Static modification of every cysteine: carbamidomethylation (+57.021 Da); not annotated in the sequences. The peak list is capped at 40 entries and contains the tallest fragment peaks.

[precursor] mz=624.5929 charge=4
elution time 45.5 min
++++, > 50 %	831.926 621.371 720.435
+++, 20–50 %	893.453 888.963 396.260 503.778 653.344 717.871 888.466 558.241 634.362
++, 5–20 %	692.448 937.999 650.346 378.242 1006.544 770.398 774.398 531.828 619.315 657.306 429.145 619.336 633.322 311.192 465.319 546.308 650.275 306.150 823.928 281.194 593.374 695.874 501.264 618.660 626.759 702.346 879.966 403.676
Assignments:
634.362  y5+
893.453  y8+ +GAM
1006.544  y9+ +L
503.778  y9++
653.344  y12++ +EAV
717.871  y13++ +E
774.398  y14++ +L
831.926  y15++ +D
888.466  y16++ +I
937.999  y17++ +V
396.260  b4+
621.371  b6+ +PQ
311.192  b6++
720.435  b7+ +V
695.874  b13++
879.966  y16-NH3++
281.194  b3-H2O+
593.374  a6+
692.448  a7+
650.346  int PPQVID
888.963  y16++ M+1
Shortlist:
  GKLPPQVIDLEEAVLGAMMIDKK (0.50)
  GKLPPQVLDLEEAVLGAMMIDKK (0.50)
Neutral mass: 2494.342 Da

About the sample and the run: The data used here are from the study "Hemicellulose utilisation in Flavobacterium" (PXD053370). The origin of the sample is Flavobacterium sp. F52. Sample conditions: strain: DSM2064 (UW101); material: whole cells; medium: minimal A medium with glucose. The peptides result from digestion with trypsin. Spectra were acquired on Orbitrap Fusion.